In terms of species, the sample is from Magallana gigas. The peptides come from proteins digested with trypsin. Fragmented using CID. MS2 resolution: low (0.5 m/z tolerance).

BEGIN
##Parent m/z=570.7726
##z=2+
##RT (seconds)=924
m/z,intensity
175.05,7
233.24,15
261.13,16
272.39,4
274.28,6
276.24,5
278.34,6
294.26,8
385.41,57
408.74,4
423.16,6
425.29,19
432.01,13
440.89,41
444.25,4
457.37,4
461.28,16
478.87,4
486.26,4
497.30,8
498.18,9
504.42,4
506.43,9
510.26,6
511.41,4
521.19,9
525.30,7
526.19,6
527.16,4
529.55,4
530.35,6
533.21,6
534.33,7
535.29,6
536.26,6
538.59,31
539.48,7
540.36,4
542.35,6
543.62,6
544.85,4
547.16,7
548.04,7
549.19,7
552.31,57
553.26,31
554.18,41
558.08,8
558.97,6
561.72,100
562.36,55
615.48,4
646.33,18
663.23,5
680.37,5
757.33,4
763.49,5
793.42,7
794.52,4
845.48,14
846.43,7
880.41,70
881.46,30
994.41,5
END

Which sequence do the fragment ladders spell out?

Charge 2+ and m/z 570.7726 put the neutral mass of the precursor at 1139.531 Da.

y ladder, starting at 19.018 for water plus a proton, read from the C-terminus:
y2 276.24: +257.22 = maybe A + W, or E + K/Q, or R + T; order not shown
y4 461.28: +185.04 = maybe A + N, or G + K/Q; order not shown
y6 646.33: +185.05 = maybe A + N, or G + K/Q; order not shown
y7 793.42: +147.09 = a gap consistent with F, or M(+15.99)
y8 880.41: +86.99 = S
MH+ exceeds the last y ion by 260.13, corresponding to maybe E + M, or F + L/I, or L/I + M(+15.99), or P + Y; order not shown

With a proton (1.007) as the starting point, the b ladder from the N-terminus reads:
b2 261.13: +260.12 = maybe E + M, or F + L/I, or L/I + M(+15.99), or P + Y; order not shown
b 552.31: +291.18 = maybe K/Q + Y; order not shown
b 680.37: +128.06 = K/Q
b 994.41: +314.04 = maybe K/Q + W; order not shown
The last b ion falls 128.12 short of MH+ minus water, which corresponds to K/Q

Across the two ladders, b 552.31 to the complement of y 646.33: 57.09 = G
Across the two ladders, b 994.41 to the complement of y 276.24: 129.10 = E

What the steps support is (260.12 Da)S(147.09 Da)G(K/Q)(185.04 Da)E(K/Q); they leave the rest open.

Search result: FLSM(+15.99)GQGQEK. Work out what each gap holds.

FL accounts for the 260.12 gap (calc. 260.152).
M(+15.99) accounts for the 147.09 gap (calc. 147.035).
GQ accounts for the 185.04 gap (calc. 185.080).
Peptide mass: 1139.528 Da (calculated).

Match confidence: secure, 99%
Fragment ions:
- a2, 233.24
- b2, 261.13
- y2, 276.24
- y8-H2O^2, 432.01
- y8^2, 440.89
- y4-NH3, 444.25
- y4, 461.28
- y9^2, 497.30
- b5-H2O, 534.33
- b5, 552.31
- p-H2O^2, 561.72
- y6, 646.33
- b6-NH3, 663.23
- b6, 680.37
- y7, 793.42
- y7 13C, 794.52
- y8, 880.41
- y8 13C, 881.46
- b9, 994.41